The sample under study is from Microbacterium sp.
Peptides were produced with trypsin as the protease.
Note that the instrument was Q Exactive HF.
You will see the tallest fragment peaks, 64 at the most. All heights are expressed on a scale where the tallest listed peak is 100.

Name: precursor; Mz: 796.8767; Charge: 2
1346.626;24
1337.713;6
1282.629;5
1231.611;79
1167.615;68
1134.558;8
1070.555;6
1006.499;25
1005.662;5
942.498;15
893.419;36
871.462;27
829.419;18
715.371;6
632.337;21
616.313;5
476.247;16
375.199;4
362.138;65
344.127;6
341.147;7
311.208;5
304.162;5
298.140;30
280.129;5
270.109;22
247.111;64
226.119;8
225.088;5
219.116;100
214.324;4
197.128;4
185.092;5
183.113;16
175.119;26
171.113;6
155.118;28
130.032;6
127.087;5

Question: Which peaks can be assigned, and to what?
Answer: y1 (175.119); b2-64 (183.113); a2 (219.116); internal PGA (226.119); b2 (247.111); internal DPG (270.109); b3-64 (298.140); y2 (304.162); internal DPGA (341.147); b3-18 (344.127); b3 (362.138); y3 (375.199); y4 (476.247); y12^2 (616.313); y6 (632.337); y7-64 (715.371); y8-64 (829.419); y8 (893.419); y9-64 (942.498); y9 (1006.499); y11-64 (1070.555); y11 (1134.558); y12-64 (1167.615); y12 (1231.611); y13 (1346.626)

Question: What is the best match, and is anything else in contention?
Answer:
  M[Oxidation]VDPGALNM[Oxidation]GVTAER | confident, 99%

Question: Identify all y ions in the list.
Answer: y1, y2, y3, y4, y6, y8, y9, y11, y12 and y13.

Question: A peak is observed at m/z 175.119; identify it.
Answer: Peak m/z 175.119 -> y1: the last residue (R), charge 1+.

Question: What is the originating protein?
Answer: Thiolase family protein (NMQ05_08500, A0ACD4BAB6, Microbacterium maritypicum), residues 145 to 159 (shared; other genes: 3).